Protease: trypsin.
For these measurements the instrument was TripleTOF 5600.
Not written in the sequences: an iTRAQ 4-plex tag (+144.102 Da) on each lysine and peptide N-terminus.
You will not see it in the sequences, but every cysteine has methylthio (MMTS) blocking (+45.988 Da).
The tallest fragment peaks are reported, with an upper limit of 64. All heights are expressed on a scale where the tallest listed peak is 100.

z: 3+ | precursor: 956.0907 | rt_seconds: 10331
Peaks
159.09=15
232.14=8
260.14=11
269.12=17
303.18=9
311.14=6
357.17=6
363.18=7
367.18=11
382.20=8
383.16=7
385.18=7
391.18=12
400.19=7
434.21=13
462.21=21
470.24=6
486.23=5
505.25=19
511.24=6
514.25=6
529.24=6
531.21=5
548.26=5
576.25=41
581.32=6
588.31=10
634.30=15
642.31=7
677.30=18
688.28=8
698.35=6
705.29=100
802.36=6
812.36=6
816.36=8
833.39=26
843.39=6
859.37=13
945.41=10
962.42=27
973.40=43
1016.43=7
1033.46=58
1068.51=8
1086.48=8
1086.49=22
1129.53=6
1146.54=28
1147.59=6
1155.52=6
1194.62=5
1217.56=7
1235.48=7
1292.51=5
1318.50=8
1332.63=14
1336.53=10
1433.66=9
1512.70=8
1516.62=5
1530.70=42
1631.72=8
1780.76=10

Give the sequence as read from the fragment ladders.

Neutral mass 2865.250 Da (precursor m/z 956.0907, 3+).

y series, C-terminal residue first, counted from water plus a proton (19.018):
y2 232.14: +213.12 = a gap, perhaps G + R, or N + V
y3 303.18: +71.04 = A
y4 434.21: +131.03 = M
y5 505.25: +71.04 = A
y6 634.30: +129.05 = E
y8 833.39: +199.09 = a gap, perhaps A + Q
y9 962.42: +129.03 = E
y10 1033.46: +71.04 = A
y11 1146.54: +113.08 = L/I
y12 1332.63: +186.09 = W
y13 1433.66: +101.03 = T
y14 1530.70: +97.04 = P
y16 1780.76: +250.06 = a gap, perhaps C(+45.99) + T
Intact peptide (MH+) less the final y ion: 1085.50 = residues not identified by this step

b ladder (N-terminus first), start = proton (1.007):
b1 260.14: +259.13 = D with the terminal +144.10
b2 391.18: +131.04 = M
b3 462.21: +71.03 = A
b4 576.25: +114.04 = N
b5 705.29: +129.04 = E
b6 802.36: +97.07 = P
b7 859.37: +57.01 = G
b8 973.40: +114.03 = N
b9 1086.49: +113.09 = L/I
b10 1235.48: +148.99 = C(+45.99)
b11 1336.53: +101.05 = T

Reading, N- to C-terminus: DMANEPGNLCTPTWLAE(199.09 Da)EAMA(213.12 Da) (unresolved stretches are given as masses). L = Leu or Ile.

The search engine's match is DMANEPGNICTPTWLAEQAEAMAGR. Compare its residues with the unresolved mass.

The gap of 199.09 is QA, calculated 199.096.
The gap of 213.12 is GR, calculated 213.123.
The whole peptide comes to 2865.268 Da, against 2865.250 measured.

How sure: 99%
Annotation: y2 232.14, y3 303.18, y4 434.21, y5 505.25, y6 634.30, y8 833.39, y9 962.42, y10 1033.46, y11 1146.54, y12 1332.63, y13 1433.66, y14 1530.70, y16 1780.76, b1 260.14, b2 391.18, b3 462.21, b4 576.25, b5 705.29, b6 802.36, b7 859.37, b8 973.40, b9 1086.49, b10 1235.48, b11 1336.53, y8-17 816.36, y9-17 945.41, y10-17 1016.43, y11-17 1129.53, y14-18 1512.70, b5-17 688.28, b9-18 1068.51, b11-18 1318.50, b13-18 1516.62, a2 363.18, a4 548.26, a5 677.30, internal PGN 269.12, internal PGNI 382.20, internal PTW 385.18, internal TPTW 486.23, imm W 159.09